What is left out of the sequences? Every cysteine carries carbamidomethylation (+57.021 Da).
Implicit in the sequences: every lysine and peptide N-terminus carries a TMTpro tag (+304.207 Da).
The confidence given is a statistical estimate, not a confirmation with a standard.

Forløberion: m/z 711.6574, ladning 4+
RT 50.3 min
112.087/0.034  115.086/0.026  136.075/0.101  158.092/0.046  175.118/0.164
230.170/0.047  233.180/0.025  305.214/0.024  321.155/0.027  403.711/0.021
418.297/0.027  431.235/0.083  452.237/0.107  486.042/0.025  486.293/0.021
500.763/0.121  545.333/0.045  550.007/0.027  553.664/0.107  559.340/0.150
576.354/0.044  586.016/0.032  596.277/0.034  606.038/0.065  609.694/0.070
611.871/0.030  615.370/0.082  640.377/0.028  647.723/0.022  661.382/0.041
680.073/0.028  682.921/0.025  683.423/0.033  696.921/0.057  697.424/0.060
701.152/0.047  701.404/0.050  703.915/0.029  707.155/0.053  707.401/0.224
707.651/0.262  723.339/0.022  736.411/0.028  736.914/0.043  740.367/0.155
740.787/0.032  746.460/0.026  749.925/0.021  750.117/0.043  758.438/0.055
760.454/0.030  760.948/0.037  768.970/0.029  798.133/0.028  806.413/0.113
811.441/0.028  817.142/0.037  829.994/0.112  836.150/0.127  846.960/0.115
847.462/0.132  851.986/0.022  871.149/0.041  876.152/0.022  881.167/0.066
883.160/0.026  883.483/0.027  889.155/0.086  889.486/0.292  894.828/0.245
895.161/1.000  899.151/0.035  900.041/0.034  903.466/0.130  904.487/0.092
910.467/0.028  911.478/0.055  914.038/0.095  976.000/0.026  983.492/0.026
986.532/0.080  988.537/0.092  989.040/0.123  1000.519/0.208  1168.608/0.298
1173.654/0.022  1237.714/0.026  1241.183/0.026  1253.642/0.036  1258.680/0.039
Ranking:
  KREEAPSLRPAPPPISGGGYR 99%
Monoisotopic mass: 2842.6063 Da
Error: -2.0 ppm
Backbone bonds with an ion: 15 of 20
Measured neutral mass: 2842.600 Da
Residues the ladder does not order: K1-R2, P6-S7, P10-A11, P14-I15, S16-G17
Explained peaks:
112.087: Imm-R-17
136.075: Imm-Y
158.092: y1-17
175.118: y1
305.214: intact tag
321.155: y2-17
403.711: y8(2+)
452.237: y9(2+)
500.763: y10(2+)
559.340: b9(3+)
576.354: b4(2+)
596.277: y6
611.871: b5(2+)
615.370: b11(3+)
647.723: b12(3+)
680.073: b13(3+)
703.915: b7(2+)
707.155: precursor-18(4+)
707.401: precursor-17(4+)
707.651: precursor-17(4+) iso1
750.117: b15(3+)
760.454: b8(2+)
798.133: b17(3+)
806.413: y8
811.441: y16(2+)
817.142: b18(3+)
829.994: b9-17(2+)
836.150: b19(3+)
846.960: y17(2+)
847.462: y17(2+) iso1
903.466: y9
911.478: y18(2+)
914.038: b11-17(2+)
976.000: y19(2+)
983.492: y10-17
1000.519: y10
1168.608: y12

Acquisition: Species: Homo sapiens. The protein sample was treated with trypsin for digestion. Spectra were acquired by HCD fragmentation; the instrument was Orbitrap Exploris 480.